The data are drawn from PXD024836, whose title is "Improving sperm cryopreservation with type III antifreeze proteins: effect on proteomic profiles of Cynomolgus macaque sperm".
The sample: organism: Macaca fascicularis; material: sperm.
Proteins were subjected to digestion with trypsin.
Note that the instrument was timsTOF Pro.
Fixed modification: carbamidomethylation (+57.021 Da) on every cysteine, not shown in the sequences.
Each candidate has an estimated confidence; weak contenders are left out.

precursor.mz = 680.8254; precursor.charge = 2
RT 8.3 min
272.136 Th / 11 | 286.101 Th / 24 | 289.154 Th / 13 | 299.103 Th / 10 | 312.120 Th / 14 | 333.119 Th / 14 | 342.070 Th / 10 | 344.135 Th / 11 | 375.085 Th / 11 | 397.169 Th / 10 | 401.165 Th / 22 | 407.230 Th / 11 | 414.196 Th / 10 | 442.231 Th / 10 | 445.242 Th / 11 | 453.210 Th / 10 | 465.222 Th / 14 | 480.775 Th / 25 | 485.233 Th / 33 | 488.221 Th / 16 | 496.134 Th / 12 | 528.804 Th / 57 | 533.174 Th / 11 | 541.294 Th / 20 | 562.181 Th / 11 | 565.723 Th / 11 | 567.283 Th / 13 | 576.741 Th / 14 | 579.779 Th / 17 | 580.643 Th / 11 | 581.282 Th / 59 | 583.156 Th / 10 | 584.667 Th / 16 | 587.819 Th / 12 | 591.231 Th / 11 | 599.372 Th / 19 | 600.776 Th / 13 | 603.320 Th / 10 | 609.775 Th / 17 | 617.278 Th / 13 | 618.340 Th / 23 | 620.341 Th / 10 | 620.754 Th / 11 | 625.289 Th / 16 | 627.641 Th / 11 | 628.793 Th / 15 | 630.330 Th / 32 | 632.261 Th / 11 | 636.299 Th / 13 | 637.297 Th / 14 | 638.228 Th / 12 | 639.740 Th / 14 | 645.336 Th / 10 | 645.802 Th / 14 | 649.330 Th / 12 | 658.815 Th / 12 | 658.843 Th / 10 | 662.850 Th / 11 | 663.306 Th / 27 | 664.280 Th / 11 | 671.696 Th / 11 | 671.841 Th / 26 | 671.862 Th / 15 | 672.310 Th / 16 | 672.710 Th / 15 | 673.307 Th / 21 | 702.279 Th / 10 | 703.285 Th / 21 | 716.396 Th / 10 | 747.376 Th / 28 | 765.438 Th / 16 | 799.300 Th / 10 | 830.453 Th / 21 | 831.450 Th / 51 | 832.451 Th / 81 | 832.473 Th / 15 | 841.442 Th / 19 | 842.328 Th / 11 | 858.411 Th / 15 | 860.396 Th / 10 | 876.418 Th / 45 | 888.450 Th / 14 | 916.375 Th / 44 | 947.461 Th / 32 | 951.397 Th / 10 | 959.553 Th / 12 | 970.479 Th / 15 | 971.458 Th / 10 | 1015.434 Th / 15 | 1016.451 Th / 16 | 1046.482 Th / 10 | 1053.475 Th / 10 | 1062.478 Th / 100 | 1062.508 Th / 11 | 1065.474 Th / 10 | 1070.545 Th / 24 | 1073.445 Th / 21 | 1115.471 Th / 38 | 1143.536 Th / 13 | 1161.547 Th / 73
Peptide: AQVDAEEKEDVK
Confidence in the match: 0.99
Other possibilities: none close
Modified residues: none
Formula: C56H93N15O24
Monoisotopic mass: 1359.6518 Da
Error: -11.4 ppm
Bond coverage: 7 of 11
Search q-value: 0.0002
Observed mass: 1359.636 Da
Residues whose order the peaks leave open: A1-Q2, K8-D10, V11-K12
Fragment ions: 397.17 [b4-NH3+], 414.20 [b4+], 465.22 [y8-H2O++], 485.23 [b5+], 581.28 [y10++], 618.34 [y5+], 636.30 [y11-H2O++], 672.31 [precursor-NH3++], 747.38 [y6+], 858.41 [y7-H2O+], 876.42 [y7+], 947.46 [y8+], 1062.51 [y9+], 1115.47 [b10+], 1143.54 [y10-H2O+], 1161.55 [y10+]